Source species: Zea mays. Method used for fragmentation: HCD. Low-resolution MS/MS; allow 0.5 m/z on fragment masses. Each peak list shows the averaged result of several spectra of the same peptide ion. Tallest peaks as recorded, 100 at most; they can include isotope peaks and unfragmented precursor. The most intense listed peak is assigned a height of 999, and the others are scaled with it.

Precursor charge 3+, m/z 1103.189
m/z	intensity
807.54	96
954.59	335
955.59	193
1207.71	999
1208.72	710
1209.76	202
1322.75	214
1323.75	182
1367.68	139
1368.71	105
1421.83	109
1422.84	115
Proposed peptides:
  IEQAHVEQWMDFAATEVDPGVGWYLYPR | 0.60
Matched peaks: 1207.71 (y10) | 1208.72 (y10 isotope) | 954.59 (y7) | 1322.75 (y11) | 955.59 (y7 isotope) | 1323.75 (y11 isotope) | 1367.68 (b11) | 1422.84 (y12 isotope) | 1421.83 (y12) | 1368.71 (b11 isotope) | 807.54 (b7)